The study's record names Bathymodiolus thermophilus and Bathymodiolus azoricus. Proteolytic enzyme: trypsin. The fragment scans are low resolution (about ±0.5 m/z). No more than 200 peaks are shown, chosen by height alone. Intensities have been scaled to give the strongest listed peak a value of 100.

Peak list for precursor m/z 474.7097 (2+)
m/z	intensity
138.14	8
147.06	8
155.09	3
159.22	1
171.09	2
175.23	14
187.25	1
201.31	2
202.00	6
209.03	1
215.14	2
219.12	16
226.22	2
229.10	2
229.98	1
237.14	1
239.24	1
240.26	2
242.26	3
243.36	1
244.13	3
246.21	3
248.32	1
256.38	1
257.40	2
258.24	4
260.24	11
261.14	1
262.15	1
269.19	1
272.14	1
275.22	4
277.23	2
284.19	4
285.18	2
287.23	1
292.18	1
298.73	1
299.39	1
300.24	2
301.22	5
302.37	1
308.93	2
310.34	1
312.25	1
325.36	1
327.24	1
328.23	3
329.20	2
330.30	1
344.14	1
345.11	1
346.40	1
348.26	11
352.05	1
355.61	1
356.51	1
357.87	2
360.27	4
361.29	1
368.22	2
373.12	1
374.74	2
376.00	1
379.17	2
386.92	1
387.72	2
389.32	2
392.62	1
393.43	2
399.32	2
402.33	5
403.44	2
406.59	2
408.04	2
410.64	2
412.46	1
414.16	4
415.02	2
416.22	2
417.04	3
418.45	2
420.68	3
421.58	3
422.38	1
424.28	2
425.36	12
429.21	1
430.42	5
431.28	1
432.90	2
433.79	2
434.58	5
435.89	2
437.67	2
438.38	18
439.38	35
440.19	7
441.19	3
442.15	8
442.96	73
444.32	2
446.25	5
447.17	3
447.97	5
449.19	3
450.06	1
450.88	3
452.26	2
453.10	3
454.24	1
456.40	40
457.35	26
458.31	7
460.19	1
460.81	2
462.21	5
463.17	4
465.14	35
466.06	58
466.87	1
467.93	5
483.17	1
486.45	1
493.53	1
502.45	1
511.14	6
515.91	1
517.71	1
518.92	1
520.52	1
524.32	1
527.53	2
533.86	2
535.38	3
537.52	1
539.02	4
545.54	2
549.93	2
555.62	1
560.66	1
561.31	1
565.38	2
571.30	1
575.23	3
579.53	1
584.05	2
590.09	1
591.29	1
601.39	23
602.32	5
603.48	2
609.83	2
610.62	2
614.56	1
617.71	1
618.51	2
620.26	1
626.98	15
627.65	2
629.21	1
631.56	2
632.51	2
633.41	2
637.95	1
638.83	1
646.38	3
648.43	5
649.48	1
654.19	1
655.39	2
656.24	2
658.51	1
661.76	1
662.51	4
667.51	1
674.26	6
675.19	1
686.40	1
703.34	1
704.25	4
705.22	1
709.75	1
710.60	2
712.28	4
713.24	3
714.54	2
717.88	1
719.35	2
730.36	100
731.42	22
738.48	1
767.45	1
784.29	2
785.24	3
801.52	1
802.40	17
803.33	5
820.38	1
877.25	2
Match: AM[Oxidation]EYYQK
Estimated confidence: 99%
PTMs: oxidation on M2
Formula: C42H61N9O14S
Share of listed intensity explained: 36%
Bonds covered: 6 of 6
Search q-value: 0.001
Neutral mass: 947.405 Da
What each peak is:
* 730.36 = y_5
* 466.06 = precursor-H2O²⁺
* 439.38 = y_6²⁺
* 601.39 = y_4
* 731.42 = y_5+i
* 438.38 = y_3
* 802.40 = b_6
* 219.12 = b_2
* 348.26 = b_3
* 147.06 = y_1
* 511.14 = b_4
* 674.26 = b_5
* 602.32 = y_4+i
* 803.33 = b_6+i
* 275.22 = y_2
* 675.19 = b_5+i